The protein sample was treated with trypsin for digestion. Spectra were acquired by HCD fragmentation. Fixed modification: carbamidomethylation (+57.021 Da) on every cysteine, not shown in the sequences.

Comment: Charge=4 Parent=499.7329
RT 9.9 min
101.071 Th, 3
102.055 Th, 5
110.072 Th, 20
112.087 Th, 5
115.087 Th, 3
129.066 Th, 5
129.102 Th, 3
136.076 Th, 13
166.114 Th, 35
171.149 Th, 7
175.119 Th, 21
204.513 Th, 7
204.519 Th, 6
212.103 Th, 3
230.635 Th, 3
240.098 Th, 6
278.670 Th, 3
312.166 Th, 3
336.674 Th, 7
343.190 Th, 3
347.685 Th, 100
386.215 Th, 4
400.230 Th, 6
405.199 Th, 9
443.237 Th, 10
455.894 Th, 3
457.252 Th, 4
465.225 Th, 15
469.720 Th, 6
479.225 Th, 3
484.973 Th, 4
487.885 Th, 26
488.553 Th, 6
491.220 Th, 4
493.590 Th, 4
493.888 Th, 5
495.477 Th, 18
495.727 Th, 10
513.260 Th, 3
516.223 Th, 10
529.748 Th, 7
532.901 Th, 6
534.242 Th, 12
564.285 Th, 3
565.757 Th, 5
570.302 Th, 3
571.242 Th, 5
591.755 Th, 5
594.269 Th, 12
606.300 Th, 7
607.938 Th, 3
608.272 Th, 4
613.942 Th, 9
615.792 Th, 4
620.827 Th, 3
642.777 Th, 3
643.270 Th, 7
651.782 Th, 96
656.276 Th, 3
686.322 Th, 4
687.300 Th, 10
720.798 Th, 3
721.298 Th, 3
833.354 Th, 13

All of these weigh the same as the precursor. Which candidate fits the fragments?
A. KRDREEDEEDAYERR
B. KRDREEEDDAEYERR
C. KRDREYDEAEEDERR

Choice A, KRDREEDEEDAYERR. The counts of b and y ions that match are 23 for A, 17 for B and 12 for C.

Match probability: 99%
Annotated peaks: 175.12 (y1) | 166.11 (y2 2+) | 230.64 (y3 2+) | 312.17 (y4 2+) | 347.69 (y5 2+) | 405.20 (y6 2+) | 469.72 (y7 2+) | 534.24 (y8 2+) | 591.76 (y9 2+) | 656.28 (y10 2+) | 720.80 (y11 2+) | 532.90 (y12 3+) | 571.24 (y13 3+) | 400.23 (b3) | 278.67 (b4 2+) | 343.19 (b5 2+) | 465.23 (b7 2+) | 529.75 (b8 2+) | 594.27 (b9 2+) | 651.78 (b10 2+) | 687.30 (b11 2+) | 833.35 (b13 2+) | 607.94 (b14 3+) | 443.24 (y3-NH3) | 606.30 (y4-NH3) | 642.78 (b10-H2O 2+) | 643.27 (b10-NH3 2+) | 495.48 (precursor-NH3 4+) | 102.06 (E immonium) | 112.09 (R-NH3 immonium) | 136.08 (Y immonium) | 495.73 (precursor-NH3 4+ isotope) | 608.27 (b14 3+ isotope) | 721.30 (y11 2+ isotope)